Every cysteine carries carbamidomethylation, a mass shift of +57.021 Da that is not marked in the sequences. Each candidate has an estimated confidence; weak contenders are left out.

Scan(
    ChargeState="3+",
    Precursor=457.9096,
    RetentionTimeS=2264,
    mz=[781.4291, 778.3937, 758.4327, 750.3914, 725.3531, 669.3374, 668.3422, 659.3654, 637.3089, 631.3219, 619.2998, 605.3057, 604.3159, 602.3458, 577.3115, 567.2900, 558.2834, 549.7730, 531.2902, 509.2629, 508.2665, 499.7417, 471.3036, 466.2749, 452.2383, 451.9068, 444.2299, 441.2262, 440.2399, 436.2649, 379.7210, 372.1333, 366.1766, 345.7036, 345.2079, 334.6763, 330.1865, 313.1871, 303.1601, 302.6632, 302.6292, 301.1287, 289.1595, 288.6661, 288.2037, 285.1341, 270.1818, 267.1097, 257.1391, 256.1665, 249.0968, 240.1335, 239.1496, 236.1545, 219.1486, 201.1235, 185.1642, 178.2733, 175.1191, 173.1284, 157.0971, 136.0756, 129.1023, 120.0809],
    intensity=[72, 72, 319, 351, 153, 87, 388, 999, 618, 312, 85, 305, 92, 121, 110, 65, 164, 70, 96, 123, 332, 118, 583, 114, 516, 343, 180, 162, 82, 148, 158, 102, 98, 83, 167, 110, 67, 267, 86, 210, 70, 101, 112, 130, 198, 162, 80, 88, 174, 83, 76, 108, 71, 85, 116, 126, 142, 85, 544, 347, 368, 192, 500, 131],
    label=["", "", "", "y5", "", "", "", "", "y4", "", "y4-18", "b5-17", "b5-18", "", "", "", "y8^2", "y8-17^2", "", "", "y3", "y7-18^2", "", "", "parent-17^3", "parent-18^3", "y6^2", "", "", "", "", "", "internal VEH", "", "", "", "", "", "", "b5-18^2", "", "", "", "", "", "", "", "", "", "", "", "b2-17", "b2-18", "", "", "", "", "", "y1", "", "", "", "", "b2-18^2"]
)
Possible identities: {"QKVEHIEWFR": "99%"}
PTMs: none; Molecular formula: C64H94N18O16; Error: -1.9 ppm; Matched intensity: 34%; Bonds covered: 6 of 9; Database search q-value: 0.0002; From protein: Small ribosomal subunit protein mS31 (Mrps31, Q61733); Location: 357-366; Protein's organism: Mus musculus

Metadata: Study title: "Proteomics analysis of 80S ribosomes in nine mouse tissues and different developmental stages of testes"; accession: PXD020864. Source species: Mus musculus. Conditions of this sample: material: liver; time: adult; extract: 80S ribosome (monosome) proteins. Cleavage enzyme: trypsin. The peptide ions were fragmented by HCD; the mass spectrometer was Orbitrap Fusion Lumos.